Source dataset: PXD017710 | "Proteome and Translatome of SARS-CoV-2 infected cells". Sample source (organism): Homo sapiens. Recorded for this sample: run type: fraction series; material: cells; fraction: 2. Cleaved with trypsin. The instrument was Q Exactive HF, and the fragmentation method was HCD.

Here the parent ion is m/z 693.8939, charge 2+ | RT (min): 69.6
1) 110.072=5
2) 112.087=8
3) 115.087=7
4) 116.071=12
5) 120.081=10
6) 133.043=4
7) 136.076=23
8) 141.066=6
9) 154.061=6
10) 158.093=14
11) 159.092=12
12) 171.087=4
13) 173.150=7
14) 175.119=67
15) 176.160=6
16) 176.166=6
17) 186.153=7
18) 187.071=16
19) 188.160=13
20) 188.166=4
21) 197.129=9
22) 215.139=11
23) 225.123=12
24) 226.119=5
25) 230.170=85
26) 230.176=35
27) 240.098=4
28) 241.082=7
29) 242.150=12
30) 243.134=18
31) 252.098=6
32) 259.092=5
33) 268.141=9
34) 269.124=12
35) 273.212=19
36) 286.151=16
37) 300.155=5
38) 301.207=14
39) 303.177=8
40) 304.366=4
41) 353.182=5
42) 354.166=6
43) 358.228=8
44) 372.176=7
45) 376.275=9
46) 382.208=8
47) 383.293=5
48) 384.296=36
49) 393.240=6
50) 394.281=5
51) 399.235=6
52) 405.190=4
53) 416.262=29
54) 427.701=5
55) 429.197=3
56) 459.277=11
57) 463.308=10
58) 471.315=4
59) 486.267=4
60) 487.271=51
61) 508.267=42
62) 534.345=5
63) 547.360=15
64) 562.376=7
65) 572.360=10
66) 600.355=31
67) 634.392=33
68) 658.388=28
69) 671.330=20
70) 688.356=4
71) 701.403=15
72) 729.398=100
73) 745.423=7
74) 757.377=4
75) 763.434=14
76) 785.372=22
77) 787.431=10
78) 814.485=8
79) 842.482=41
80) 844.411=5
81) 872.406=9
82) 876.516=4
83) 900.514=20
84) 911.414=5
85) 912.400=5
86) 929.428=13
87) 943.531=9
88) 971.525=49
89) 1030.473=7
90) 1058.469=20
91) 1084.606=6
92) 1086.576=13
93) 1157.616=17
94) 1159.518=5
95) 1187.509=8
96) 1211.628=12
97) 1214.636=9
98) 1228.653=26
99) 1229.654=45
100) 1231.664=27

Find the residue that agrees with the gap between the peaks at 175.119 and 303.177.
The gap comes to 128.058. The residue that fits is glutamine (Q), residue mass 128.059.

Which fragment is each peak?
mz,ion
175.119,y1 +R
303.177,y2 +Q
416.262,y3 +L
658.388,y5 +LE
787.431,y6 +E
900.514,y7 +I
1086.576,y9 +GE
301.207,b1 +[+229.1629]-A
358.228,b2 +G
487.271,b3 +E
600.355,b4 +I
729.398,b5 +E
842.482,b6 +L
971.525,b7 +E
1084.606,b8 +L
158.093,y1-NH3
286.151,y2-NH3
399.235,y3-NH3
273.212,a1
459.277,a3
572.360,a4
701.403,a5
814.485,a6
943.531,a7
300.155,internal GEI
354.166,internal EIE-H2O
372.176,internal EIE
429.197,internal GEIE
112.087,imm. R-NH3
230.170,tag ion

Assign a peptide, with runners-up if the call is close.
[+229.1629]-AGEIELELQR (0.99)

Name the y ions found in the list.
y1, y2, y3, y5, y6, y7 and y9.